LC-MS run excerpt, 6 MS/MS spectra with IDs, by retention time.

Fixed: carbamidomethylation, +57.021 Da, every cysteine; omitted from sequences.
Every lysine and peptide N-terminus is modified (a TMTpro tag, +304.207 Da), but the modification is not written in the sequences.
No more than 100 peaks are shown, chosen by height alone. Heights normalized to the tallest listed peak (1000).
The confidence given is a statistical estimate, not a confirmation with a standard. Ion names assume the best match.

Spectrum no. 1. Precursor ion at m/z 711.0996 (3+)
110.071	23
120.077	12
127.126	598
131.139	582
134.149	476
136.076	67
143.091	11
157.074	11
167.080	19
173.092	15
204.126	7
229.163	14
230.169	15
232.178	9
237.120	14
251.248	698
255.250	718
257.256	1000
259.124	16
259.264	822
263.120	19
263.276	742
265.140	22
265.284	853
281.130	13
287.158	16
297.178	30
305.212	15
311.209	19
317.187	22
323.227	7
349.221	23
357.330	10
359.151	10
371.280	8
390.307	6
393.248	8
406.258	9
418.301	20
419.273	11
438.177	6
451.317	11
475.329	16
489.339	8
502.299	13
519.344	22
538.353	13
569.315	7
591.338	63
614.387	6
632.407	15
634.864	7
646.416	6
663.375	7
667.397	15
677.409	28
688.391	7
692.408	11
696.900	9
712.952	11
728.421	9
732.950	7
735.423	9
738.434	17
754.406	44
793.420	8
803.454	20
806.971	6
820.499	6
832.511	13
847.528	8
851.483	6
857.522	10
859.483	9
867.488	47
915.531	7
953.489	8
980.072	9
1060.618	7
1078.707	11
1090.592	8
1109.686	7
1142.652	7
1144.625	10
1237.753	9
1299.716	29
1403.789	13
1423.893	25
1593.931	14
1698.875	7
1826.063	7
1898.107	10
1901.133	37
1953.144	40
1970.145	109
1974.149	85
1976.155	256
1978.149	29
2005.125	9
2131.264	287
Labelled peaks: tag reporter = 127.13 | tag reporter = 131.14 | tag reporter = 134.15 | a1 = 390.31 | b1 = 418.30 | y1 = 451.32 | b2 = 519.34 | y2 = 538.35 | y3 = 667.40 | b8 2+ = 732.95 | y4 = 738.43 | y9 2+ = 806.97 | b5 = 832.51 | y5 = 867.49 | b9 = 1593.93
Peptide: LTIAEKEAESK
Estimated probability: 0.90

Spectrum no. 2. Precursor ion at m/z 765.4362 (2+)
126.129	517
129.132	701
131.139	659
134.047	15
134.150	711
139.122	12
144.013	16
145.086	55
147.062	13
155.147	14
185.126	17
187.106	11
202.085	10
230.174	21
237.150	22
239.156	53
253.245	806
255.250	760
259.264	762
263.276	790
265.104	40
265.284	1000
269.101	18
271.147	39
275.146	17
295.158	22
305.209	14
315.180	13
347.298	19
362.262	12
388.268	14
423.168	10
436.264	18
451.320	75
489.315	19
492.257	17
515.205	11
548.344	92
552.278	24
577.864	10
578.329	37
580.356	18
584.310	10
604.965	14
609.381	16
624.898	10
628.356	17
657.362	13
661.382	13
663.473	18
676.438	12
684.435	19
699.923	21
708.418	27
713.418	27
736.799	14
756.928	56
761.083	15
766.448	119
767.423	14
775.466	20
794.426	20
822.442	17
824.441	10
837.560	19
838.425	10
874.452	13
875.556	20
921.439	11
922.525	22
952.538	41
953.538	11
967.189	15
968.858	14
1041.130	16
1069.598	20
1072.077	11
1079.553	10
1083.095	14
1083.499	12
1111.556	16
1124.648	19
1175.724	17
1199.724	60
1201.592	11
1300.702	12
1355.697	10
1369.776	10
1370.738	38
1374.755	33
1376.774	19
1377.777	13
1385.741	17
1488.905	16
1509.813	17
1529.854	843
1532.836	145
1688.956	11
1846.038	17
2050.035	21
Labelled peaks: tag reporter = 126.13 | tag reporter = 129.13 | tag reporter = 131.14 | tag reporter = 134.15 | y1 = 451.32 | b2 = 578.33 | y2 = 580.36 | b3-H2O = 657.36 | y3 = 708.42 | parent-NH3 2+ = 756.93 | b4 = 822.44 | y5 = 952.54 | y5 isotope = 953.54 | b6 = 1079.55 | parent = 1529.85
Peptide: LCPFQEK
Estimated probability: 0.90

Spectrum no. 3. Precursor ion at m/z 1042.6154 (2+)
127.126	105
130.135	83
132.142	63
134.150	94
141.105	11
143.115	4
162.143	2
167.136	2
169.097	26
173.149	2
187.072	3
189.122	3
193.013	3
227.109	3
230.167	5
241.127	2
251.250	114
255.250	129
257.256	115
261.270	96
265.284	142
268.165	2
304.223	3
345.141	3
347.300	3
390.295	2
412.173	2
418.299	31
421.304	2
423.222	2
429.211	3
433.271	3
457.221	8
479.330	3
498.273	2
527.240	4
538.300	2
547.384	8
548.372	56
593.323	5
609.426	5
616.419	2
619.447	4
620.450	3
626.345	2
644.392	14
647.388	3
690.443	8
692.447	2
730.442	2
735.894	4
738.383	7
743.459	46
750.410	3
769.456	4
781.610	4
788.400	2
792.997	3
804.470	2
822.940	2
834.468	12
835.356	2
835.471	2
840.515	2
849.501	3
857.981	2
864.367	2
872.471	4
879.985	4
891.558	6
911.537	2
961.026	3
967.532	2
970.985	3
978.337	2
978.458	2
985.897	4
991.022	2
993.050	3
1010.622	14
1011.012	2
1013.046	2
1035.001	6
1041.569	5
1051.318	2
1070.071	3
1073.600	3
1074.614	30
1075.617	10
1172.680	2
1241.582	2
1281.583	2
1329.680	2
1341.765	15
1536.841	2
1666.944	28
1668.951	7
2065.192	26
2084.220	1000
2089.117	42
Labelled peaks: tag reporter = 127.13 | tag reporter = 130.14 | tag reporter = 132.14 | tag reporter = 134.15 | b1 = 418.30 | y2 = 548.37 | b3 = 644.39 | y4 = 690.44 | b4 = 743.46 | b5 = 840.52 | b6 = 911.54 | b7 = 1010.62 | y8 = 1074.61 | y8 isotope = 1075.62 | y11 = 1341.77 | b13 = 1536.84 | y14 = 1666.94 | parent = 2084.22
Peptide: IPEVPAVPATDAAPK
Estimated probability: 0.90

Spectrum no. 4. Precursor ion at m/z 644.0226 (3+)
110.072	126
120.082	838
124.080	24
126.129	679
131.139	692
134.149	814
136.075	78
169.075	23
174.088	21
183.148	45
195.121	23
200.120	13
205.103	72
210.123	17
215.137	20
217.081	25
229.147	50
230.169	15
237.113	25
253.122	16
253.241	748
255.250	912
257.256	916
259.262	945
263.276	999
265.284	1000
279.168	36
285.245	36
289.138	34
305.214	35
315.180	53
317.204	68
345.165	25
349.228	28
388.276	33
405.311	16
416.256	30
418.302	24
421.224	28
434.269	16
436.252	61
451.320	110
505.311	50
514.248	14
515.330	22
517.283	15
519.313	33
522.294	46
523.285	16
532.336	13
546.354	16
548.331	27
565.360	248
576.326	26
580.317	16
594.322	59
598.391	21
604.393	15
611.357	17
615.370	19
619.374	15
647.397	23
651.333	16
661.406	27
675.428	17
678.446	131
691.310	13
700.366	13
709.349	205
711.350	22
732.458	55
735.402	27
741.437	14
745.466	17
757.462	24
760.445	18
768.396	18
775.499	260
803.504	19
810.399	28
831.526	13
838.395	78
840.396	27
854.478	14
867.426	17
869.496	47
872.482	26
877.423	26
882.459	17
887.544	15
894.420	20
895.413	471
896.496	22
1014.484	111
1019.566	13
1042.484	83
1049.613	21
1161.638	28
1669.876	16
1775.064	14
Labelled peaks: imm(F) = 120.08 | tag reporter = 126.13 | tag reporter = 131.14 | tag reporter = 134.15 | whole tag = 305.21 | b1 = 436.25 | y1 = 451.32 | b2 = 523.29 | y2-NH3 = 548.33 | y2 = 565.36 | b3 = 594.32 | y8 2+ = 611.36 | y3 = 678.45 | b4 = 709.35 | y4 = 775.50 | a5 = 810.40 | b5 = 838.40 | b6 = 895.41 | a7 = 1014.48 | b7 = 1042.48
Peptide: MSADEGFIPINK
Estimated probability: 0.99

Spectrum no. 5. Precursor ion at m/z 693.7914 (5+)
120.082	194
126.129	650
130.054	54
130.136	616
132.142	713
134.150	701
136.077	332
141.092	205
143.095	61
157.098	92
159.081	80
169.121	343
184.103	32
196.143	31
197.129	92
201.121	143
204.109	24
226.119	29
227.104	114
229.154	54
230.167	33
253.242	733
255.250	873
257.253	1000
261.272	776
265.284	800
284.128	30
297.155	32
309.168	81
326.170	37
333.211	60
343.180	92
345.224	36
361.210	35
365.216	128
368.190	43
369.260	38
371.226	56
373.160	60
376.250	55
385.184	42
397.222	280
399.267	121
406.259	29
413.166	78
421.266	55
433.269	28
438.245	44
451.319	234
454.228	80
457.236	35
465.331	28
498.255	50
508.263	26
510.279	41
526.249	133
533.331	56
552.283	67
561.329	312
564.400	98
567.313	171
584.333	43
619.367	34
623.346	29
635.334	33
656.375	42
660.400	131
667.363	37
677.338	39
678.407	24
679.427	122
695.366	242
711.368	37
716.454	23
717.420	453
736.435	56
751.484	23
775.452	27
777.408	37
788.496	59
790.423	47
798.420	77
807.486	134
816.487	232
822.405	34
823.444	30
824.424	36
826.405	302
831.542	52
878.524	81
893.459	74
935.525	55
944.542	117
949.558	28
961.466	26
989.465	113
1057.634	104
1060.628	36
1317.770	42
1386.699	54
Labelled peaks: tag reporter = 126.13 | tag reporter = 130.14 | tag reporter = 132.14 | tag reporter = 134.15 | b1 = 376.25 | b2 = 433.27 | y1 = 451.32 | a3 = 533.33 | b3 = 561.33 | y2 = 564.40 | b4 = 660.40 | y3 = 679.43 | b5 = 717.42 | a6 = 788.50 | y5 = 807.49 | b6 = 816.49 | y6 = 878.52 | b7 = 944.54 | y7 = 949.56 | b8 = 1057.63
Peptide: AGQVGVQLPEVQLPEGELPAQAAAGADLK
Estimated probability: 0.99

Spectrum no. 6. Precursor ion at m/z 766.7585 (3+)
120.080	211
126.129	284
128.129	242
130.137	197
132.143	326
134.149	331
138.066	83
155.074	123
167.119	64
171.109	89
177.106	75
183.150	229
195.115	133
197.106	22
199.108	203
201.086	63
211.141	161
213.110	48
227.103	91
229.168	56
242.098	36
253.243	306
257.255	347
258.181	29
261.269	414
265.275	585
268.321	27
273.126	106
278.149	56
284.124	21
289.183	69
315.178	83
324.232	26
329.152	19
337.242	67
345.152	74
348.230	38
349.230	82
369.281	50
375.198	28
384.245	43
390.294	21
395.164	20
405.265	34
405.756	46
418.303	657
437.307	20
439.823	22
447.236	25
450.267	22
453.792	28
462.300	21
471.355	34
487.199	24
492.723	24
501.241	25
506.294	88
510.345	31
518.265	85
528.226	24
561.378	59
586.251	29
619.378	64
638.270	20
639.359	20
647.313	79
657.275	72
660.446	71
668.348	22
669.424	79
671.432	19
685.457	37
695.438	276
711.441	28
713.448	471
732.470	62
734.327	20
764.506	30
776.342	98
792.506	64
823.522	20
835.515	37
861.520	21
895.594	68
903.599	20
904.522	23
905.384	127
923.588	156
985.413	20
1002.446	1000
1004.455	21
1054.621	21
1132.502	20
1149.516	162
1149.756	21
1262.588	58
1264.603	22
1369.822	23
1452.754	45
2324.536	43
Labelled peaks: imm(F) = 120.08 | tag reporter = 126.13 | tag reporter = 128.13 | tag reporter = 130.14 | tag reporter = 132.14 | tag reporter = 134.15 | y3-NH3 = 329.15 | b1 = 418.30 | y4 = 447.24 | y9-H2O 2+ = 492.72 | y5-NH3 = 501.24 | internal PPTPL = 506.29 | y5 = 518.27 | internal PPTPLL = 619.38 | y6 = 647.31 | internal PEEEAT = 657.28 | a4 = 685.46 | b4-H2O = 695.44 | b4 = 713.45 | y7 = 776.34 | b5-H2O = 792.51 | a6 = 895.59 | y8 = 905.38 | b6 = 923.59 | y9-NH3 = 985.41 | y9 = 1002.45 | y10-NH3 = 1132.50 | y10 = 1149.52 | b8 = 1149.76 | y11 = 1262.59
Peptide: LPPTPLLLFPEEEATNGR
Estimated probability: 0.99

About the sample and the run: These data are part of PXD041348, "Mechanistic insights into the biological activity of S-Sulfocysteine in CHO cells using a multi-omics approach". Taxon: Cricetulus griseus. Recorded for this sample: run type: fraction series; strain: CHO-K1 GS; material: cells; extract: tryptic peptides, high pH reversed-phase fraction; fraction: fraction 3. Digestion enzyme: trypsin. Instrument for these spectra: timsTOF Pro.